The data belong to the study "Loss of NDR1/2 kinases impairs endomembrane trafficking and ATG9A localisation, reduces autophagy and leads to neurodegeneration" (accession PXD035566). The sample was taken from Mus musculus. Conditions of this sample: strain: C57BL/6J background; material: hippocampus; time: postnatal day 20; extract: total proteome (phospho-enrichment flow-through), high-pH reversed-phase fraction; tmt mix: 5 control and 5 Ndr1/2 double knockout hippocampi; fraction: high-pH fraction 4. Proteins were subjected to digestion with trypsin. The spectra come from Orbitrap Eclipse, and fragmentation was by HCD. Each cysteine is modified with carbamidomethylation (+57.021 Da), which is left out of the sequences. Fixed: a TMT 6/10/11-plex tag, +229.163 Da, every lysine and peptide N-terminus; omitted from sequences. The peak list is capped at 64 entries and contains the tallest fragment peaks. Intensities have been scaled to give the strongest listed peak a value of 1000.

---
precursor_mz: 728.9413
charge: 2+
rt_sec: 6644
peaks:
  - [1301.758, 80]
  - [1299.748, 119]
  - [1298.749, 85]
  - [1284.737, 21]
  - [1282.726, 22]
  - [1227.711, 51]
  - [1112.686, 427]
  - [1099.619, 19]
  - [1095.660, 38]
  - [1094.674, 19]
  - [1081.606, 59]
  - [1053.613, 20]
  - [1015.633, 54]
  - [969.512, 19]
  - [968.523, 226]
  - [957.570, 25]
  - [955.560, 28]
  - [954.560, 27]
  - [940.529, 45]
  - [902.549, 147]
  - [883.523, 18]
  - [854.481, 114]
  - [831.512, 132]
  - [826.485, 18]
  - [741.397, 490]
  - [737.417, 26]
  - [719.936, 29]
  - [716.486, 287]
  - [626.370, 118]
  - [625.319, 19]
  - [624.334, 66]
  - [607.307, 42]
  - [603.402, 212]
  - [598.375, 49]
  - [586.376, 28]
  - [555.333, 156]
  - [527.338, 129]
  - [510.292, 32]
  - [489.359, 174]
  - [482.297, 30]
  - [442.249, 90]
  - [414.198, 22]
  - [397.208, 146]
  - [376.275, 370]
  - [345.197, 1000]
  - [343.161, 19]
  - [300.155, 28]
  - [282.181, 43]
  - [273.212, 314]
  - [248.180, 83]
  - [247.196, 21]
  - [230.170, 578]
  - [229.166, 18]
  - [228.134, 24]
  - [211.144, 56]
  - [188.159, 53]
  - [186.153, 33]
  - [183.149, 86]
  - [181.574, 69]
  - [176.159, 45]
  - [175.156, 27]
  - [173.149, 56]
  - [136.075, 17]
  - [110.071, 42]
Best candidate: DPLADLNIK
Match confidence: very strong
Next best: nothing close
Elemental formula: C60[13C]8H115N13[15N]2O19 | Theoretical neutral mass: 1455.8703 Da | Error: -1.5 ppm | Share of listed intensity explained: 80% | Bonds covered: 8 of 8 | From protein: Clathrin coat assembly protein AP180 (Snap91, Q61548) | Organism: Mus musculus | Measured neutral mass: 1455.868 Da
Fragment assignments: {"int(PL-CO)": 183.149, "int(PL)": 211.144, "int(LN)": 228.134, "whole tag": 230.170, "int(PLA)": 282.181, "int(LAD)": 300.155, "int(DLN)": 343.161, "b1": 345.197, "y1": 376.275, "int(PLAD)": 397.208, "int(ADLN)": 414.198, "b2": 442.249, "y2": 489.359, "int(PLADL)": 510.292, "a3": 527.338, "b3": 555.333, "y3-NH3": 586.376, "a4": 598.375, "y3": 603.402, "int(PLADLN)": 624.334, "b4": 626.370, "y4": 716.486, "parent-H2O^2+": 719.936, "b5": 741.397, "a6": 826.485, "y5": 831.512, "b6": 854.481, "y6": 902.549, "a7": 940.529, "b7": 968.523, "y7": 1015.633, "a8": 1053.613, "b8": 1081.606, "y8-H2O": 1094.674, "y8-NH3": 1095.660, "y8": 1112.686}